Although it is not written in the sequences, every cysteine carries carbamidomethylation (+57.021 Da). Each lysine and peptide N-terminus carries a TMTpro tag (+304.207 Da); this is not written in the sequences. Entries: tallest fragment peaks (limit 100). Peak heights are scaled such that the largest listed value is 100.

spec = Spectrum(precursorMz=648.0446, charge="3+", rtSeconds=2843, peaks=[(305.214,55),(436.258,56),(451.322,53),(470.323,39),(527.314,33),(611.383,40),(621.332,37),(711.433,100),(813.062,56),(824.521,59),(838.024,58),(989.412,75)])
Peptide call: MGQNLNRIPYK, firm, 99%
Mods: only the fixed ones
Precursor error: +0.2 ppm
Bond coverage: 5 of 10
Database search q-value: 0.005
From protein: Scaffold protein ILK (ILK, Q13418)
Protein's organism: Homo sapiens
Order taken from the database: G2-Q3, N4-R7, P9-Y10
Ion assignments: 305.214 tag ion, 436.258 b1, 451.322 y1, 621.332 b3, 711.433 y3, 824.521 y4

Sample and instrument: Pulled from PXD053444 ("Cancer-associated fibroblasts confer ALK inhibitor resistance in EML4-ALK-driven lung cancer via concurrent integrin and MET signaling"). The sample analysed here came from Homo sapiens. Conditions of this sample: run type: fraction series; extract: whole proteome (no phospho-enrichment); tmt channels: vehicle (DMSO) or ALK inhibitor (AL1), monoculture or coculture with fibroblasts, 4 replicates each; fraction: 24. For digestion, trypsin was used. The mass spectrometer used for acquisition was Q Exactive.